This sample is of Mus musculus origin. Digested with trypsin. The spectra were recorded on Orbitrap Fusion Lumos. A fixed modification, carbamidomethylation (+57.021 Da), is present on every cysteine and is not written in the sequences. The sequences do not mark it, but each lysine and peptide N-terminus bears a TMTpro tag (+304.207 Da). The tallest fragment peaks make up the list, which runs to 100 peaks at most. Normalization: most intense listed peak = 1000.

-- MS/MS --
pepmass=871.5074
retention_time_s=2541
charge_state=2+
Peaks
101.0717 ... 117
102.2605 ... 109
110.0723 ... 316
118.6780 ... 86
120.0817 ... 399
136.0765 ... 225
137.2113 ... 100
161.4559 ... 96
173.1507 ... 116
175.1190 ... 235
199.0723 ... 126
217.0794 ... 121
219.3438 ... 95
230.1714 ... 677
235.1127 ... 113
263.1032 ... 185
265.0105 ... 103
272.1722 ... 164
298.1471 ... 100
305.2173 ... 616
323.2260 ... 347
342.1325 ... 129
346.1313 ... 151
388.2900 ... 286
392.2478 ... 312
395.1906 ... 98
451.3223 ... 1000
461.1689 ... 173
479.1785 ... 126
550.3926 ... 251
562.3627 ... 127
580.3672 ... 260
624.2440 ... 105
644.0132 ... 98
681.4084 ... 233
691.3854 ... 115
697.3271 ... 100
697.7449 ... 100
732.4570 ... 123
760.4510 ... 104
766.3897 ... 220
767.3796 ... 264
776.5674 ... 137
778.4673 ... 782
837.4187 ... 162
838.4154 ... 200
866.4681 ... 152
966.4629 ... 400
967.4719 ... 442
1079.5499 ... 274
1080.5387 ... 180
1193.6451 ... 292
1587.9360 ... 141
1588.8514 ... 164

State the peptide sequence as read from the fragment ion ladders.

Precursor record: m/z 871.5074 | charge 2+ | neutral mass 1741.000 Da.

y series (read from the C-terminus; start 19.018, water plus a proton):
y1 451.3223: +432.3045 = K(+304.21)
y2 550.3926: +99.0703 = V
y4 776.5674: +226.1748 = a gap consistent with L/I + L/I
Taking the last y ion from MH+ leaves 965.44 = a stretch that the mass alone does not identify

b ladder, starting at 1.007 for a proton, read from the N-terminus:
b1 392.2478: +391.2405 = S with the terminal +304.21
b? 766.3897: +374.1419 = a stretch that the mass alone does not identify
b? 837.4187: +71.0290 = A
b? 966.4629: +129.0442 = E
b? 1079.5499: +113.0870 = L/I
MH+ minus water minus the last b ion: 644.45 = a stretch that the mass alone does not identify

Across the two ladders, b 1079.5499 to the complement of y 550.3926: 113.07 = L/I

Sequence with mass gaps: S[374.1419]AELLVK. Leu and Ile weigh the same, so both are written L.

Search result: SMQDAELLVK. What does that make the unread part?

374.1419 Da is MQD, whose residues add up to 374.126.
The peptide's calculated mass is 1740.994 Da.

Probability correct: 99%
Fragment ions: 451.3223 [y1]; 305.2173 [cleaved tag]; 967.4719 [b6 M+1]; 966.4629 [b6]; 392.2478 [b1]; 1079.5499 [b7]; 550.3926 [y2]; 766.3897 [b4]; 837.4187 [b5]; 776.5674 [y4]; 101.0717 [Imm-Q]